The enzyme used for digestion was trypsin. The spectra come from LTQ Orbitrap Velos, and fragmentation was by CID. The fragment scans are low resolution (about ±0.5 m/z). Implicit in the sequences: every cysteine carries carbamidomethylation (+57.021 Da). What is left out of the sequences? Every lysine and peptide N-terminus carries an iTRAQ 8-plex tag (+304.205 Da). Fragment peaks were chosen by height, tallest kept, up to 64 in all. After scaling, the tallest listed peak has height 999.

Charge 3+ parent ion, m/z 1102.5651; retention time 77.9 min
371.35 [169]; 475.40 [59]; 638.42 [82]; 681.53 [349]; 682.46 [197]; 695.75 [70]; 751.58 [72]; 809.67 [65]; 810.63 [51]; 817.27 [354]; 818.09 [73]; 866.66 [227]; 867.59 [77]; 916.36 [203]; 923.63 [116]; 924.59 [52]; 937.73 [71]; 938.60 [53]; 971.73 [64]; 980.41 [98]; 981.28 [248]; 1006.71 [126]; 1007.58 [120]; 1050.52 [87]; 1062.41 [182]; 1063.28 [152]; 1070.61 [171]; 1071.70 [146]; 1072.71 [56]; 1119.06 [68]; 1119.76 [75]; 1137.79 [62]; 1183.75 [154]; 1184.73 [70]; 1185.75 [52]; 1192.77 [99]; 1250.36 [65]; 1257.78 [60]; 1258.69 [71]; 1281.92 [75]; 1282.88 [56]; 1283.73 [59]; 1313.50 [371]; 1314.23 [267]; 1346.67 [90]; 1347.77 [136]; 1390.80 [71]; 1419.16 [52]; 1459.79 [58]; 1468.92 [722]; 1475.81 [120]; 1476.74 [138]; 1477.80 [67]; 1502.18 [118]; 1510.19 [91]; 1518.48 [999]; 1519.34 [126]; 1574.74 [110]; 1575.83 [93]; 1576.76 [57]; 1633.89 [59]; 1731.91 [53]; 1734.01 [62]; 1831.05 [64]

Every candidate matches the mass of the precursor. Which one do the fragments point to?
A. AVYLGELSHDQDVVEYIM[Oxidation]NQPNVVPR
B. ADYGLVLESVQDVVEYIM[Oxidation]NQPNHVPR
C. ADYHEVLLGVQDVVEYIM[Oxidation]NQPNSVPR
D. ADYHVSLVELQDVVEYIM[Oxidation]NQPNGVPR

A fits best.

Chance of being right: 0.99
What each peak is: 371.35 [y3+], 475.40 [b2+], 638.42 [b3+], 681.53 [y6+], 682.46 [y6+ isotope], 751.58 [b4+], 809.67 [y7+], 817.27 [b12++], 866.66 [b13++], 916.36 [b14++], 923.63 [y8+], 924.59 [y8+ isotope], 937.73 [b6+], 938.60 [b6+ isotope], 980.41 [b15++], 1062.41 [b16++], 1070.61 [y9+], 1071.70 [y9+ isotope], 1137.79 [b8+], 1183.75 [y10+], 1184.73 [y10+ isotope], 1313.50 [b20++], 1346.67 [y11+], 1475.81 [y12+], 1476.74 [y12+ isotope], 1574.74 [y13+], 1575.83 [y13+ isotope], 1731.91 [b13+], 1831.05 [b14+]